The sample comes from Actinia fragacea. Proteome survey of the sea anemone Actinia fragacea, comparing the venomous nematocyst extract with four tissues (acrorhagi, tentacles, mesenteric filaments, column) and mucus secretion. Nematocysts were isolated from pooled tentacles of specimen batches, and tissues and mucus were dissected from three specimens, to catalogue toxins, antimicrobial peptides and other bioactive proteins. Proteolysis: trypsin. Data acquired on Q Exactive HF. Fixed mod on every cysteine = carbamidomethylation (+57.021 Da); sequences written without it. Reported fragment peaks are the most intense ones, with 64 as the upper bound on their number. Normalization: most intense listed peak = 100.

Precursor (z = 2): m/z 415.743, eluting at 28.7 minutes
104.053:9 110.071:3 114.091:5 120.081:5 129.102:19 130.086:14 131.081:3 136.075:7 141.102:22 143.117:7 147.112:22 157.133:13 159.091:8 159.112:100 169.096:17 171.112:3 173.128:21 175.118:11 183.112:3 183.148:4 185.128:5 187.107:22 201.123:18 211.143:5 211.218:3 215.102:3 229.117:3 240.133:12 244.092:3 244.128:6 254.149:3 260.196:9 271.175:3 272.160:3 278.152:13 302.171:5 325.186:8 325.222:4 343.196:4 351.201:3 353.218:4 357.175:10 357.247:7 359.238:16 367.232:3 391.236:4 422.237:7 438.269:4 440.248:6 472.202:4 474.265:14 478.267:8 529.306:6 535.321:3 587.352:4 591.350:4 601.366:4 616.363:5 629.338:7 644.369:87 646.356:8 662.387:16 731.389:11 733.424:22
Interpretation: PAAISIMK
Probability: 0.99
PTMs: none
Molecular formula: C37H67N9O10S
Monoisotopic mass: 829.4732 Da
Matched intensity: 31%
Bonds covered: 7 of 7
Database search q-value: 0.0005
Protein: protein-ribulosamine 3-kinase (LOC116288769, A0A6P8H884)
Position in protein: 296-303
Residues the ladder does not order: none
Ion assignments:
104.053 → Imm-M
129.102 → y1-H2O
130.086 → y1-NH3
141.102 → a2
147.112 → y1
169.096 → b2
240.133 → b3
254.149 → int. AIS-H2O
272.160 → int. AIS
278.152 → y2
325.222 → a4
343.196 → int. AAIS
353.218 → b4
391.236 → y3
422.237 → b5-H2O
440.248 → b5
478.267 → y4
535.321 → b6-H2O
591.350 → y5
662.387 → y6
733.424 → y7